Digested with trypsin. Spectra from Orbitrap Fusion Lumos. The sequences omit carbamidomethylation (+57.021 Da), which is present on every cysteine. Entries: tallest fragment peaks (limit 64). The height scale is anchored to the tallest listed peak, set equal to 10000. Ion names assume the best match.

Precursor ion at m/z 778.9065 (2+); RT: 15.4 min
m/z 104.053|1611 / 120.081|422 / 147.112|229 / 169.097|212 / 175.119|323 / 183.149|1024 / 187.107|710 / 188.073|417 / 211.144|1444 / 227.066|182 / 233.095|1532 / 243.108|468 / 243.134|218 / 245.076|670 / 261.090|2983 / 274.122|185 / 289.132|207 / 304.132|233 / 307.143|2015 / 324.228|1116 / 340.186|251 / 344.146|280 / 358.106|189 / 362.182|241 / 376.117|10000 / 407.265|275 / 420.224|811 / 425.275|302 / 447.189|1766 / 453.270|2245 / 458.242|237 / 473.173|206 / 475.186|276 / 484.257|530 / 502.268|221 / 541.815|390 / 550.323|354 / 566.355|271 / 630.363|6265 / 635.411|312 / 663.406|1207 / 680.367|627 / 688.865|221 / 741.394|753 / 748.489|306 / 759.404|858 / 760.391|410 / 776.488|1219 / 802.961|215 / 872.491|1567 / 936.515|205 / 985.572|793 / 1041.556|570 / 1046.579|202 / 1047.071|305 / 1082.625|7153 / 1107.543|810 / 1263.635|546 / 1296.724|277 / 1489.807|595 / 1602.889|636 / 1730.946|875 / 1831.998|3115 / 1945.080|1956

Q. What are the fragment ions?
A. 376.12 -> b3; 1082.63 -> y9; 630.36 -> y5; 261.09 -> b2; 453.27 -> int(PLLE); 307.14 -> y2; 447.19 -> a4; 104.05 -> immonium M; 872.49 -> y7; 233.10 -> a2; 211.14 -> int(PL); 663.41 -> int(PLLEPL); 324.23 -> int(PLL); 183.15 -> int(PL-CO); 759.40 -> y6; 420.22 -> y3; 985.57 -> y8; 741.39 -> y6-H2O; 245.08 -> int(ED); 484.26 -> int(PLIC); 541.82 -> y9++; 550.32 -> int(PLLEP); 344.15 -> int(EDV); 1296.72 -> y11; 475.19 -> b4; 340.19 -> int(LEP); 147.11 -> y1; 243.13 -> int(LE); 289.13 -> y2-H2O; 358.11 -> b3-H2O; 274.12 -> int(IC); 227.07 -> int(ED-H2O)

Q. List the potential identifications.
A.
1. MEDVPLLEPLICK - 99%

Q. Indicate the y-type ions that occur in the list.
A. y1, y2, y3, y5, y6, y7, y8, y9 and y11.